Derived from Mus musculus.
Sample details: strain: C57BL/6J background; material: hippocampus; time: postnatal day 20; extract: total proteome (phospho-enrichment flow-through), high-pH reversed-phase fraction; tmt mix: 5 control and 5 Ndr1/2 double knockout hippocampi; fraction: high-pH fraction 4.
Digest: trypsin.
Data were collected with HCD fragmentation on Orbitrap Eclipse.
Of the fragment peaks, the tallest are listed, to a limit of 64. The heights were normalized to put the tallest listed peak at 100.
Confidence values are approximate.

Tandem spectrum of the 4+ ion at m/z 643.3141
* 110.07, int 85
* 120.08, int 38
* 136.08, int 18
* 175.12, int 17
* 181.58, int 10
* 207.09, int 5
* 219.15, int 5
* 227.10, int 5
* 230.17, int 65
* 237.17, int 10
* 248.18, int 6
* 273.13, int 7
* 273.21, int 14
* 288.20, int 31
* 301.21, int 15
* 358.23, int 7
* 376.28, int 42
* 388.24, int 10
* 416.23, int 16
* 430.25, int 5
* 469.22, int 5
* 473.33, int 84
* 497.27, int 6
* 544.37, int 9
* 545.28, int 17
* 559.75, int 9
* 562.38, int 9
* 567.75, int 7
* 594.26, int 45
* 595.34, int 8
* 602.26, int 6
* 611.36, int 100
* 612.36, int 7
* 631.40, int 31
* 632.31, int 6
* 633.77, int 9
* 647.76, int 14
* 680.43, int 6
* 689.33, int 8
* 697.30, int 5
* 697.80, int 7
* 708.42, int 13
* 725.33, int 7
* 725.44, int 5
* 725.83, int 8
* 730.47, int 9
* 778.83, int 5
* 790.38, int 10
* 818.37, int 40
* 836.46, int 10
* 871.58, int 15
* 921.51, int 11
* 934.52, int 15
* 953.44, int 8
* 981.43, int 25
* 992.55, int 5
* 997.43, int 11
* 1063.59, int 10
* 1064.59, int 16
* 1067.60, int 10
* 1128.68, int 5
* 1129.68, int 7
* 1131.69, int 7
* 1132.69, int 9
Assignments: 376.28 is y1 +K(tmt); 473.33 is y2 +P; 237.17 is y2²⁺; 544.37 is y3 +A; 631.40 is y4 +S; 730.47 is y5 +V; 301.21 is b1 +(tmt)-A; 430.25 is b2 +E; 545.28 is b3 +D; 632.31 is b4 +S; 689.33 is b5 +G; 818.37 is b6 +E; 981.43 is b7 +Y; 567.75 is b8²⁺ +H(ox); 647.76 is b9²⁺ +C(cam); 697.30 is b10²⁺ +V; 778.83 is b11²⁺ +Y; 273.21 is a1; 790.38 is a6; 953.44 is a7; 110.07 is H immonium; 120.08 is F immonium; 136.08 is Y immonium; 230.17 is tag ion; 697.80 is b10²⁺ 13C
ID: (tmt)-AEDSGEYH(ox)C(cam)VYHFVSAPK(tmt) (prob. 75%) / other (prob. 25%)
Precursor neutral mass: 2569.227 Da